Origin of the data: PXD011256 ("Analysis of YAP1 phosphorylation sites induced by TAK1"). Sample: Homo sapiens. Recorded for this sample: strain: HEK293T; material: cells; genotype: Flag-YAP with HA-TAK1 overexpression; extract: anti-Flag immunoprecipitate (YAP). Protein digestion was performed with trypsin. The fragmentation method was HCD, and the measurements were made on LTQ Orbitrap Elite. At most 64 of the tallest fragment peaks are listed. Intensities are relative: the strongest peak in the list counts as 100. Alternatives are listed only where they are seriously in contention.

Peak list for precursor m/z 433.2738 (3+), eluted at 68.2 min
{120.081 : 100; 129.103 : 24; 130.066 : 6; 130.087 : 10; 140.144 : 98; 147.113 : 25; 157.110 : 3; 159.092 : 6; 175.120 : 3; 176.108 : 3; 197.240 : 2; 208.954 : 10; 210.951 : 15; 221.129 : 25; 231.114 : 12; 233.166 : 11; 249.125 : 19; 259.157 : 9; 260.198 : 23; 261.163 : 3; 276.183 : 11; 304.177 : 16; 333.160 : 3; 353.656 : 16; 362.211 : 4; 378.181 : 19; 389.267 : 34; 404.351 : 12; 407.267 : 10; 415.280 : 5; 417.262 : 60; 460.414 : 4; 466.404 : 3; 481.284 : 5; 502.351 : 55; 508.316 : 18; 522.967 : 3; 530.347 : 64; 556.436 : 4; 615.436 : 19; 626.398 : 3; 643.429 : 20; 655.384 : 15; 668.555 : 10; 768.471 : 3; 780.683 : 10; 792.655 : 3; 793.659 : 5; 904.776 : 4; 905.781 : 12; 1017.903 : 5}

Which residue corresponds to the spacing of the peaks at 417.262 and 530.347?
The match is leucine or isoleucine (L/I): gap 113.085, residue mass 113.084.

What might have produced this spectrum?
RFLLLFTFLK, firm, 99%

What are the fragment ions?
147.113  y1
260.198  y2
407.267  y3
508.316  y4
655.384  y5
768.471  y6
304.177  b2
417.262  b3
530.347  b4
643.429  b5
129.103  y1-H2O
130.087  y1-NH3
626.398  b5-NH3
276.183  a2
389.267  a3
502.351  a4
615.436  a5
221.129  internal-FT-CO
231.114  internal-FT-H2O
233.166  internal-FL-CO
249.125  internal-FT
261.163  internal-FL
362.211  internal-LFT
120.081  imm(F)

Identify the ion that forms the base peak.
m/z 120.081 is imm(F): the immonium ion of phenylalanine.